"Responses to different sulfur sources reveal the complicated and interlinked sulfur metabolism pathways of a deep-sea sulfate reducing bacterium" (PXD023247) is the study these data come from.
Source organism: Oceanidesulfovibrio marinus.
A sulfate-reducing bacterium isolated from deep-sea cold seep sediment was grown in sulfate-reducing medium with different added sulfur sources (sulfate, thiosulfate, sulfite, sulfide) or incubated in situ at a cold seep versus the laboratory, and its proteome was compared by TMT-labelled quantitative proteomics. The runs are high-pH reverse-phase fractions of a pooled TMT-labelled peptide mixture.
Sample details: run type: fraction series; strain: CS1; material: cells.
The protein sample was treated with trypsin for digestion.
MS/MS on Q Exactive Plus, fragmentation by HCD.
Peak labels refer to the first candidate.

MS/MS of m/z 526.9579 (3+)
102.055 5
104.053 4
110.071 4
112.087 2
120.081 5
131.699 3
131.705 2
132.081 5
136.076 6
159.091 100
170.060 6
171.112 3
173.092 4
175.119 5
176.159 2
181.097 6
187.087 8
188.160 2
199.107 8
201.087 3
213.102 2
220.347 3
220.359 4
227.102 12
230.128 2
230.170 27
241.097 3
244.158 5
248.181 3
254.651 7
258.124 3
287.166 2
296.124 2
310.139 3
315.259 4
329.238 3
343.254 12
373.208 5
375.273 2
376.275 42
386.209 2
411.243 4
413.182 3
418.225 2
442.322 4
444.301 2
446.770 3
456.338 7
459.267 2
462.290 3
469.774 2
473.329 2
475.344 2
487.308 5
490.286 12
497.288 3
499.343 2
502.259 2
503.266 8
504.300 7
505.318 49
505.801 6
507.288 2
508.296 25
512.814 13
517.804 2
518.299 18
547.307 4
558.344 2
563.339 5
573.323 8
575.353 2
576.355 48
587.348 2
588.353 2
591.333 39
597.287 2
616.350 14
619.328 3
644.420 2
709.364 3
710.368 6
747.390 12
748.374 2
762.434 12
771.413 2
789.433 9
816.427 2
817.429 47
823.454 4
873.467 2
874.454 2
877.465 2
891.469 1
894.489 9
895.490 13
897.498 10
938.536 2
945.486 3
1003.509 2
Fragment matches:
  159.091 W immonium
  505.318 y2
  576.355 y3
  817.429 b5
  376.275 y1
  591.333 b3
  230.170 whole tag
  490.286 b2
  227.102 int PE
  762.434 y4
  789.433 a5
  199.107 int TP
  573.323 b3-H2O
  181.097 int TP-H2O
  136.076 Y immonium
  487.308 y2-H2O
  373.208 y4-NH3(2+)
  563.339 a3
  244.158 y2-H2O(2+)
  102.055 E immonium
  173.092 int AE-CO
  258.124 int WA
  462.290 a2
  201.087 int AE
  171.112 int TP-CO
  413.182 int PEW
  230.128 int WA-CO
  873.467 y5-H2O
  558.344 y3-H2O
  874.454 y5-NH3
  1003.509 b6
  891.469 y5
Leading candidate: [+229.1629]-PYTPEWAEK[+229.1629] (0.99)
Modifications: a TMT 6/10/11-plex tag on the N-terminus and a TMT 6/10/11-plex tag on K9
Elemental formula: C69[13C]8H113N13[15N]2O20
Precursor mass error: +1.5 ppm
Matched intensity: 60%
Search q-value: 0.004
Precursor neutral mass: 1577.852 Da
Stretches of unproven order: P1-Y2